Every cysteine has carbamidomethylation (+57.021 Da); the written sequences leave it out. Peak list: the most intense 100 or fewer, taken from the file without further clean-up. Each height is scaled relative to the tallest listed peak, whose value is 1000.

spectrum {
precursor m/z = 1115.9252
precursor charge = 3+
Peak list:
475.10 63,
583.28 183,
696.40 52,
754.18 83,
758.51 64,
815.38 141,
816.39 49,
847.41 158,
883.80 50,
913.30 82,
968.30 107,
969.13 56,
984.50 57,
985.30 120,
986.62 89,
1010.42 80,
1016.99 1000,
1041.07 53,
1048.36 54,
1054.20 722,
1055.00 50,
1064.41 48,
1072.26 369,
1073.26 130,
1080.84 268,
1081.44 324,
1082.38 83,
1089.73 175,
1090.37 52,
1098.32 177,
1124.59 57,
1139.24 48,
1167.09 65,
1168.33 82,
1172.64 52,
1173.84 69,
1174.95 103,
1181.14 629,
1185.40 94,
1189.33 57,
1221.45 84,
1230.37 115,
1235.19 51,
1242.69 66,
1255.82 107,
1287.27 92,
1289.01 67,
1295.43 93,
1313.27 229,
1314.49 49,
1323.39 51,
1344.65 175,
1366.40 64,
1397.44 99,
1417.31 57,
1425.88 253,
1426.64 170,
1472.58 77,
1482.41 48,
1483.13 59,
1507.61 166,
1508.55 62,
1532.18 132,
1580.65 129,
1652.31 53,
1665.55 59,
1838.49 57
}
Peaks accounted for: 1016.99 is y17 2+ | 1054.20 is y27 3+ | 1181.14 is y20 2+ | 1080.84 is y18 2+ | 1425.88 is y24 2+ | 1313.27 is b12 | 583.28 is y5 | 1098.32 is b10 | 1344.65 is y23 2+ | 1507.61 is y13 | 847.41 is y14 2+ | 1532.18 is y26 2+ | 1580.65 is y27 2+ | 985.30 is b9 | 1230.37 is y21 2+ | 1185.40 is b11 | 1295.43 is b12-H2O | 1287.27 is y22 2+ | 1221.45 is y21-H2O 2+ | 754.18 is y13 2+ | 1168.33 is b21 2+ or b11-NH3 | 1010.42 is y8 | 1508.55 is y13 iso1 | 1124.59 is y19 2+ | 1323.39 is y11
Likeliest peptide: NAPVLYDLVISQPLEWPSLTVQWLPSHSR
Certainty: 0.99
PTMs: none
Chemical formula: C156H237N39O43
Theoretical neutral mass: 3344.7557 Da
Share of listed intensity explained: 59%
Bond coverage: 15 of 28
Precursor neutral mass: 3344.754 Da
Residues whose order the peaks leave open: N1-A2, V4-L5, P13-E15, P17-S18, L19-V21, Q22-L24, P25-R29

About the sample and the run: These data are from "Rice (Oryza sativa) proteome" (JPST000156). Derived from Oryza sativa. Shotgun proteogenomics of undifferentiated cultured rice cells to build a proteome database that maps peptides to the rice genome and finds novel gene features. Tryptic digests were analysed unfractionated or after strong cation exchange or isoelectric focusing fractionation. Protease for the digest: trypsin. What were the spectra measured on? LTQ Orbitrap. Fragment masses are of low resolution, good to about 0.5 m/z.